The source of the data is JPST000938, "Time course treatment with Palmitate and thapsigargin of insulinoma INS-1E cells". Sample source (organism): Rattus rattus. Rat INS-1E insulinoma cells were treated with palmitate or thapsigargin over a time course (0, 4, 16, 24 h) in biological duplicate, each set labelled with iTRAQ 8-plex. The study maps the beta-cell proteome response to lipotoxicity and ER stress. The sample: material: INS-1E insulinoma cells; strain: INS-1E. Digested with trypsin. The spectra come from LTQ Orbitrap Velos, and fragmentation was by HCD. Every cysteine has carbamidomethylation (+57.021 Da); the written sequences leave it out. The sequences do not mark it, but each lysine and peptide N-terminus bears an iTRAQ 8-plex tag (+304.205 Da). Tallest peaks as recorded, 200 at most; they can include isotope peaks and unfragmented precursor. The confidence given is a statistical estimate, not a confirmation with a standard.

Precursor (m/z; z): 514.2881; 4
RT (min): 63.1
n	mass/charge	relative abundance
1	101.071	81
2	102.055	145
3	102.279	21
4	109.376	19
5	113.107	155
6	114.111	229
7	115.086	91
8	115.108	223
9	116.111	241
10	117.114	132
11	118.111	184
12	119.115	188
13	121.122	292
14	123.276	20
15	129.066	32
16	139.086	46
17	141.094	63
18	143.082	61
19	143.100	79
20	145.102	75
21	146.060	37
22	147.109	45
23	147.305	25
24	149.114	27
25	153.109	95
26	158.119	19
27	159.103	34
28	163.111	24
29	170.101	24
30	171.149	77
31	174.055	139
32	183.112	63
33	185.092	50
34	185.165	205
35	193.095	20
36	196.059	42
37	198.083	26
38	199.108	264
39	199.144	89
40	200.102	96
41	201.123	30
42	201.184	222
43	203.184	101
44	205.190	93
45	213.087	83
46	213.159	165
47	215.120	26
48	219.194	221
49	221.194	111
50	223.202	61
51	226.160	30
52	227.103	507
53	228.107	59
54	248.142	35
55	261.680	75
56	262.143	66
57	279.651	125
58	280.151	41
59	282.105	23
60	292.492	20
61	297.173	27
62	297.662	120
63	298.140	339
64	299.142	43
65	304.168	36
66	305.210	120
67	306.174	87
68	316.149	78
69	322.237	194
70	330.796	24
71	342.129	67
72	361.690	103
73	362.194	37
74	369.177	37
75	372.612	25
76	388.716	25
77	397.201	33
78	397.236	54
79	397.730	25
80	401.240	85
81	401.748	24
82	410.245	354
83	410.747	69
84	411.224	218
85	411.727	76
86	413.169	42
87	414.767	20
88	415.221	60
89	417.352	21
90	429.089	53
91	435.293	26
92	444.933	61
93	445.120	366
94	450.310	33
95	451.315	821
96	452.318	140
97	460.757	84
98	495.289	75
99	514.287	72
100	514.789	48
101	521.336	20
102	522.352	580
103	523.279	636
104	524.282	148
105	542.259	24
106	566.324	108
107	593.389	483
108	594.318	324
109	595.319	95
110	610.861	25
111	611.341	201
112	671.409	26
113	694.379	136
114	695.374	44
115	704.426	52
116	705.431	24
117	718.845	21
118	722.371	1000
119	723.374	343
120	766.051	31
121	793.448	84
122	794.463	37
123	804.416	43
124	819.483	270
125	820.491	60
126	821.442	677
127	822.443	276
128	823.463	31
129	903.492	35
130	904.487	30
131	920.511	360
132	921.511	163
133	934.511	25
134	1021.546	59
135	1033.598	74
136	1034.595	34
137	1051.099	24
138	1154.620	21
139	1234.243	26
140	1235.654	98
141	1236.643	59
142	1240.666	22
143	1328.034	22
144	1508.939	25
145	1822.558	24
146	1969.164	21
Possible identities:
* W[+31.9898]AQVVLSDPEAAK - probable
Precursor error: -3.5 ppm | Bonds covered: 11 of 12 | Observed mass: 2053.123 Da | Stretches of unproven order: P9-E10
Ion assignments: [(101.071, "Q immonium"), (102.055, "E immonium"), (113.107, "tag reporter"), (114.111, "tag reporter"), (115.086, "int(AA-CO)"), (115.108, "tag reporter"), (116.111, "tag reporter"), (117.114, "tag reporter"), (118.111, "tag reporter"), (119.115, "tag reporter"), (121.122, "tag reporter"), (143.082, "int(AA)"), (171.149, "int(VV-CO)"), (183.112, "int(LS-H2O)"), (185.092, "int(DP-CO)"), (185.165, "int(VL-CO)"), (199.108, "int(PE-CO)"), (199.144, "int(VV)"), (200.102, "int(AQ)"), (201.123, "int(LS)"), (213.087, "int(DP)"), (213.159, "int(VL)"), (226.160, "y1^2"), (227.103, "int(PE)"), (228.107, "int(PE)+i"), (261.680, "y2^2"), (298.140, "int(PEA)"), (299.142, "int(PEA)+i"), (305.210, "whole tag"), (316.149, "int(LSD)"), (342.129, "int(DPE)"), (369.177, "int(PEAA)"), (401.240, "y5-H2O^2"), (401.748, "y5-H2O^2+i"), (410.245, "y5^2"), (410.747, "y5^2+i"), (413.169, "int(DPEA)"), (415.221, "int(VLSD)"), (451.315, "y1"), (452.318, "y1+i"), (495.289, "a1"), (514.287, "prec^4"), (522.352, "y2"), (523.279, "b1"), (524.282, "b1+i"), (566.324, "a2"), (593.389, "y3"), (594.318, "b2"), (595.319, "b2+i"), (694.379, "a3"), (695.374, "a3+i"), (704.426, "y4-H2O"), (705.431, "y4-H2O+i"), (722.371, "b3"), (723.374, "b3+i"), (793.448, "a4"), (794.463, "a4+i"), (804.416, "b4-NH3"), (819.483, "y5"), (820.491, "y5+i"), (821.442, "b4"), (822.443, "b4+i"), (903.492, "b5-NH3"), (904.487, "b5-NH3+i"), (920.511, "b5"), (921.511, "b5+i"), (934.511, "y6"), (1021.546, "y7"), (1033.598, "b6"), (1034.595, "b6+i"), (1235.654, "b8"), (1236.643, "b8+i")]